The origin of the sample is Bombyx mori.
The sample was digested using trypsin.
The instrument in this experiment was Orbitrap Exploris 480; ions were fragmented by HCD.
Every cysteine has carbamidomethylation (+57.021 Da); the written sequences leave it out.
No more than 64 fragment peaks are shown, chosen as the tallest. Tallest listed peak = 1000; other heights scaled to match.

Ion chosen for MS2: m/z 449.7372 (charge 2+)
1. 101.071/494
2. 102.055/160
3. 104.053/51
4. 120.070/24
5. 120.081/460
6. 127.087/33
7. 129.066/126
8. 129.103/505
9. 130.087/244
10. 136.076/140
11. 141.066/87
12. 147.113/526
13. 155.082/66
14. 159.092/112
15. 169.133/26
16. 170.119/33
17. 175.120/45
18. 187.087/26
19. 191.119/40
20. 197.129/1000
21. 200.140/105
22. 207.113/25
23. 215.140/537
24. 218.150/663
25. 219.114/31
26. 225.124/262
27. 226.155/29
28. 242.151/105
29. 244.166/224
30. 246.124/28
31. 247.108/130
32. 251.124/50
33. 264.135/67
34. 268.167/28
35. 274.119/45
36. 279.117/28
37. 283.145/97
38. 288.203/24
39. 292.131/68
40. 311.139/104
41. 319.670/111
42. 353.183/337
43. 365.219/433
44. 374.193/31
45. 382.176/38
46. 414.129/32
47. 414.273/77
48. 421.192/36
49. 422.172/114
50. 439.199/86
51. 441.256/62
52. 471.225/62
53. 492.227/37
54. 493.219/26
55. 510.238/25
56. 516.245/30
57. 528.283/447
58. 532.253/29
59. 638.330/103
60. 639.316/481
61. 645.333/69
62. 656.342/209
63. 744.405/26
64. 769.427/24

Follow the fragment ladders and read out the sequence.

Precursor at m/z 449.7372 and 2+, hence neutral mass 897.460 Da.

From the C-terminus, the y series, with water plus one proton (19.018) as its origin:
y1 147.113: +128.095 = K
y2 218.150: +71.037 = A
y3 365.219: +147.069 = F
y4 528.283: +163.064 = Y
y5 656.342: +128.059 = Q
y6 769.427: +113.085 = L/I
Between the last y ion and the whole peptide (MH+): 129.04 = E

The spectrum is assigned to ELQYFAK, calculated mass 897.460 Da. The steps do not tell L from I, so the letters chosen there are not shown by the ladders.

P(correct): 99%
Explained peaks: 101.071: imm(Q); 102.055: a1; 120.081: imm(F); 129.103: y1-H2O; 130.087: y1-NH3; 136.076: imm(Y); 147.113: y1; 191.119: FA-CO internal; 200.140: y2-H2O; 215.140: a2; 218.150: y2; 219.114: FA internal; 225.124: b2-H2O; 242.151: LQ internal; 264.135: QY-CO internal; 283.145: YF-CO internal; 292.131: QY internal; 311.139: YF internal; 353.183: b3-H2O; 365.219: y3; 382.176: YFA internal; 439.199: QYF internal; 510.238: QYFA internal; 516.245: b4-H2O; 528.283: y4; 639.316: y5-NH3; 656.342: y5; 769.427: y6